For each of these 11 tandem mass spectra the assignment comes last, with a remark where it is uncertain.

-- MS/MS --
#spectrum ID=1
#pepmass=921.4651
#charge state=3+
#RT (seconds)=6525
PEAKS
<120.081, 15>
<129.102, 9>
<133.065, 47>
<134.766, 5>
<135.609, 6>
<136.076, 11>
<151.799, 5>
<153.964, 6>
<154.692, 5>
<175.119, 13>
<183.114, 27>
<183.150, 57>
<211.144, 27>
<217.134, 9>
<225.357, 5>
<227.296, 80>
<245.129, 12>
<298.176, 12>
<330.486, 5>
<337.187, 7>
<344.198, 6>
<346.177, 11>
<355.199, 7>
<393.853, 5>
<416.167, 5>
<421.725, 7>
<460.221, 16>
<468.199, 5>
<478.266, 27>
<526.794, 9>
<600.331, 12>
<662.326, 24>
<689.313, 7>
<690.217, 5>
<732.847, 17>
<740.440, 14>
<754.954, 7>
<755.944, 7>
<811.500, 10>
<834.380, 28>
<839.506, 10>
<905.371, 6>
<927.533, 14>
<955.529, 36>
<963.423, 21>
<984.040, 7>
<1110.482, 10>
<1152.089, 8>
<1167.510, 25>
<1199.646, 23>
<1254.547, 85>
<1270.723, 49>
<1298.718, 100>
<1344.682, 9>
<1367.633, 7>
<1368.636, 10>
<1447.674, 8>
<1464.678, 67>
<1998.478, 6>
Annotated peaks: none made
Sequence: none found

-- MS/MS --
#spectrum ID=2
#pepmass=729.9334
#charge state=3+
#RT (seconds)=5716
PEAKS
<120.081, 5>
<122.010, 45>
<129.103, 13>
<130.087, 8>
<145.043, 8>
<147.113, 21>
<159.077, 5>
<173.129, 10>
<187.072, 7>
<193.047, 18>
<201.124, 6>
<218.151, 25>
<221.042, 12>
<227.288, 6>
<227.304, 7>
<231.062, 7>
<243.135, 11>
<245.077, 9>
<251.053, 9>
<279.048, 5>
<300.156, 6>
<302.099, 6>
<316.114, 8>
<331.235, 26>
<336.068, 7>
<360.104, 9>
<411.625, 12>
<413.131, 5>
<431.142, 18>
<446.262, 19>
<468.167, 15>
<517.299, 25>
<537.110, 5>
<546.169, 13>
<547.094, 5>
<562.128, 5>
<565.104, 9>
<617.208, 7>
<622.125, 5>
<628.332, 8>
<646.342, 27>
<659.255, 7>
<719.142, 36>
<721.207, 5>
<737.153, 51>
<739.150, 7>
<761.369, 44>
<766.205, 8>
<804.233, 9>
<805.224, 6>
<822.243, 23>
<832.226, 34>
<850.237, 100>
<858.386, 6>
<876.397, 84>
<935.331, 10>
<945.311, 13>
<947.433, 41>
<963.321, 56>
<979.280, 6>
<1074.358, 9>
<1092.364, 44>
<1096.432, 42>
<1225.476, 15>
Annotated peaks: none made
Sequence: none found

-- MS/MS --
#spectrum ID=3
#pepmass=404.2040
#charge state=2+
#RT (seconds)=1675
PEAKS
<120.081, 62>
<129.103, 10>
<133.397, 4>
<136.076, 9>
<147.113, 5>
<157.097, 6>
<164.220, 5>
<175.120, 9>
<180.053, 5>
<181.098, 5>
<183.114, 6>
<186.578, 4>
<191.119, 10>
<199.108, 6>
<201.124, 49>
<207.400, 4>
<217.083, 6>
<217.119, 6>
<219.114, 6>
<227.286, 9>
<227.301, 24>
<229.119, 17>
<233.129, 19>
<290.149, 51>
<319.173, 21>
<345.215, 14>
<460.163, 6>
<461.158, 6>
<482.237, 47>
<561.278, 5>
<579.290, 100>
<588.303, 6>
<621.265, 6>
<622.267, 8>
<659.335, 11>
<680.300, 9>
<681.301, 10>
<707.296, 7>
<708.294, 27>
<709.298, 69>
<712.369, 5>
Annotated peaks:
ion	m/z
y_1	175.12
y_3	319.17
y_4	482.24
y_5	579.29
y_5^2+	290.15
b_2	229.12
y_5-18	561.28
a_2	201.12
immonium Y	136.08
Sequence: VEPYGSR
Reliability: 0.70

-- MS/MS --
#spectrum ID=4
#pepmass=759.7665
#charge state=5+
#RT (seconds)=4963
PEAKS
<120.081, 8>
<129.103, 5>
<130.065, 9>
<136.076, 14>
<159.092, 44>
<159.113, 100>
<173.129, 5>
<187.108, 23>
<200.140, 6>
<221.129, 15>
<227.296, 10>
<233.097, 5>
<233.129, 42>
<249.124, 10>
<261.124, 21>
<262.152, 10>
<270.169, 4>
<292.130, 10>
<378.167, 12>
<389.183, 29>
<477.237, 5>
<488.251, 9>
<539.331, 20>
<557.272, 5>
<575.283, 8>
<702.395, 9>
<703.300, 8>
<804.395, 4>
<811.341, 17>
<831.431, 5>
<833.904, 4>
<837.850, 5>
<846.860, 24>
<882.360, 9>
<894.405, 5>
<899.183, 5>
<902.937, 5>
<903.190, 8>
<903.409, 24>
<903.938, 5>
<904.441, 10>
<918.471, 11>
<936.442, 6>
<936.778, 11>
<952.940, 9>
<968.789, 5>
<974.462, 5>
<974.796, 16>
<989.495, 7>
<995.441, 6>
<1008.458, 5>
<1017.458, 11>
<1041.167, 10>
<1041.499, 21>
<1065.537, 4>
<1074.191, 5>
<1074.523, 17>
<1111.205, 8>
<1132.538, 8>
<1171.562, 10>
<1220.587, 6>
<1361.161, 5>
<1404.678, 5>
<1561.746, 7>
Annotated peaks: none made
Sequence: unknown

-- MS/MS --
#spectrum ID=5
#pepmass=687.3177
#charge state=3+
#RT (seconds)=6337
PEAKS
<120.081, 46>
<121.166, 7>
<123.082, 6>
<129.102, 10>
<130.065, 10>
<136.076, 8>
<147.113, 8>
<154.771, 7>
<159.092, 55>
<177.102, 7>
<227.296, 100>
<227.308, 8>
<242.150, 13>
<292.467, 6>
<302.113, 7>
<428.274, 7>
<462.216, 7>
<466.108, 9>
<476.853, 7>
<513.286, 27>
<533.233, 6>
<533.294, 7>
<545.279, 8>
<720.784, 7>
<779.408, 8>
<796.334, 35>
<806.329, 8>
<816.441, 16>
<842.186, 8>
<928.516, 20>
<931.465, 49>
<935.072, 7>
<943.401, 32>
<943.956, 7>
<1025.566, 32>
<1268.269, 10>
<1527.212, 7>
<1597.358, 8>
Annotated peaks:
ion	m/z
y_1	147.11
y_5	533.29
y_7	796.33
y_8	943.40
b_4	462.22
b_7	816.44
b_8	931.47
y_1-18	129.10
int(IQ)	242.15
int(DW)	302.11
int(C[Methylthio]NSD)	466.11
immonium F	120.08
immonium W	159.09
Sequence: SSMRLIQDWFC[Methylthio]NSDIAK
Reliability: 0.90
Formula: C88H138N24O27S3 | Backbone bonds with an ion: 7 of 16

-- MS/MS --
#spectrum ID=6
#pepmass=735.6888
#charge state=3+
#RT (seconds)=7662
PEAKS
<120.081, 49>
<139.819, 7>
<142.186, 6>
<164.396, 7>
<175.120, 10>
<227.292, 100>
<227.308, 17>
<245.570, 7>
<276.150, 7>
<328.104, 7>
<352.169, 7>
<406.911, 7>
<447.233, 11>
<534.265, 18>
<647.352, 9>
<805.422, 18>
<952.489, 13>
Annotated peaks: none made
Sequence: no confident match

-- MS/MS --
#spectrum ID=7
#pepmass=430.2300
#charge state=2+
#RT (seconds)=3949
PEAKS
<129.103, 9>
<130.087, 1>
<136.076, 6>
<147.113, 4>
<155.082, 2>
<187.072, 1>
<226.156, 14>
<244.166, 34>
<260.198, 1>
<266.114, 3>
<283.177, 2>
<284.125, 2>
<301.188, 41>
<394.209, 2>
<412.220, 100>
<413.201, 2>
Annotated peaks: none made
Sequence: not identified

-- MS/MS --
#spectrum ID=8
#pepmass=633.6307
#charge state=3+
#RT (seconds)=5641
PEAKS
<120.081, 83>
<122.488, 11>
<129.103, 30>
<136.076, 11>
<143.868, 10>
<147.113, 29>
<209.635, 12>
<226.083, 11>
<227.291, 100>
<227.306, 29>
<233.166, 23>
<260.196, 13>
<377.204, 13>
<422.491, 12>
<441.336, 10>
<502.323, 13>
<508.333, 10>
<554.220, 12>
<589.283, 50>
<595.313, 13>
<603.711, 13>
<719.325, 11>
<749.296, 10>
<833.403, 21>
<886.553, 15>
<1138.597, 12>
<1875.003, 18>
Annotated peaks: none made
Sequence: no reliable match

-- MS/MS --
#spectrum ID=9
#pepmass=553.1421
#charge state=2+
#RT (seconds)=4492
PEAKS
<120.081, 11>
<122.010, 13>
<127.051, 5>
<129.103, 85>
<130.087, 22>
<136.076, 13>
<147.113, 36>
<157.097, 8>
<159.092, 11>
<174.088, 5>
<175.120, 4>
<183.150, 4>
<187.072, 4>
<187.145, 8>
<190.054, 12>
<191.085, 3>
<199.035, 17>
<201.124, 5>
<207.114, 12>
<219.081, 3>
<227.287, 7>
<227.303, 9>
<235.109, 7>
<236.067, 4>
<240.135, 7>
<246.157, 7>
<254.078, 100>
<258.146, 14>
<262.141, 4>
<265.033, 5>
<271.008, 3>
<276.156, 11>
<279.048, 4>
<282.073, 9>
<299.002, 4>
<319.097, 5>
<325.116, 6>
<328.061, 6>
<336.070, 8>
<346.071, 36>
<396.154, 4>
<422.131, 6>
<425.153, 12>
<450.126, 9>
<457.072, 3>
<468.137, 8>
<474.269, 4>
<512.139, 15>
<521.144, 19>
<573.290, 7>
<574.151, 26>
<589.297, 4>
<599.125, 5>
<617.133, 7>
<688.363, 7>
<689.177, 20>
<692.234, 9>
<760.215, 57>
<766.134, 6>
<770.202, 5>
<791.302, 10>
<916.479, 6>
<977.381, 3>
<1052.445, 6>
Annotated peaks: none made
Sequence: not identified

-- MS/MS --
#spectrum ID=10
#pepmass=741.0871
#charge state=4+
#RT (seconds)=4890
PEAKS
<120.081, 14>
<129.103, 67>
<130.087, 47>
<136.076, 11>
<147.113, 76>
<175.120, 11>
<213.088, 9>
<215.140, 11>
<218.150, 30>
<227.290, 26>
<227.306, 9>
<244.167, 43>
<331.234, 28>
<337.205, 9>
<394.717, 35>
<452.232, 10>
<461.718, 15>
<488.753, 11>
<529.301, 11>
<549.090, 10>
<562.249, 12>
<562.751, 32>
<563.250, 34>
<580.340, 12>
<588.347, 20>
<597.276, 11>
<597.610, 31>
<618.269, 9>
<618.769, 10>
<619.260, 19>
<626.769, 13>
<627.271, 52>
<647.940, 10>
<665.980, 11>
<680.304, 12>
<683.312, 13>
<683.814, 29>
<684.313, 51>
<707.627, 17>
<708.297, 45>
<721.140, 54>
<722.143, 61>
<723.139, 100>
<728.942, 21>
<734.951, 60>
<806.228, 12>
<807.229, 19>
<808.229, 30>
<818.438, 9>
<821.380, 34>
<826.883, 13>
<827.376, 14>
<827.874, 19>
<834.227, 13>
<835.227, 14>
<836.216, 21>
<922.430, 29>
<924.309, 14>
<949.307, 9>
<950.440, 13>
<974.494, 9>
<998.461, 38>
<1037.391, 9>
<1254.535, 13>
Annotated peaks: none made
Sequence: no reliable match

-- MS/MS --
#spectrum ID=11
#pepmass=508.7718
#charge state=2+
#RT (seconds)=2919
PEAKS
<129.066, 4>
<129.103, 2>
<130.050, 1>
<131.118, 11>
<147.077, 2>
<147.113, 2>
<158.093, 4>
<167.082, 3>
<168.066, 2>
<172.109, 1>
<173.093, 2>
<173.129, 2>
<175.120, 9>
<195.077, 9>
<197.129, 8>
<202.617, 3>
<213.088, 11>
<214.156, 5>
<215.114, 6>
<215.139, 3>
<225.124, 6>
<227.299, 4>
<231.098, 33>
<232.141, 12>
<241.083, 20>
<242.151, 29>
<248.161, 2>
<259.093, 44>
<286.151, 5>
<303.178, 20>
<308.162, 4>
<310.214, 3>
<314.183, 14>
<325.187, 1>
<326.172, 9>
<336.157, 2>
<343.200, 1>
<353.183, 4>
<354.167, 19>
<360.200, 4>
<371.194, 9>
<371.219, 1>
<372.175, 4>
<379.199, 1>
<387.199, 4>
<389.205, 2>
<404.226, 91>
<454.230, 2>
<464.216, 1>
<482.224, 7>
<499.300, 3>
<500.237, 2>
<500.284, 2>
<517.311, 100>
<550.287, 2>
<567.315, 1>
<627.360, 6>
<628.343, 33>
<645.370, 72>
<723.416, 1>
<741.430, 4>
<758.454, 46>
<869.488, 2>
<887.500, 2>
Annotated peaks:
ion	m/z
y_1	175.12
y_5	645.37
y_6	758.45
y_7	887.50
b_2	259.09
b_3	372.18
y_1-17	158.09
y_5-18	627.36
y_5-17	628.34
y_5-18^2+	314.18
y_6-17	741.43
y_6-17^2+	371.22
y_7-18	869.49
b_2-18	241.08
b_3-18	354.17
a_2	231.10
Sequence: EELKNLDR
Reliability: 0.65

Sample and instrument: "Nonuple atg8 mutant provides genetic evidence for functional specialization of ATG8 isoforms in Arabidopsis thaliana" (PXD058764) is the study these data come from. Organism(s): Arabidopsis thaliana. enzyme=trypsin. Fragmentation by HCD; spectra measured on Orbitrap Exploris 480.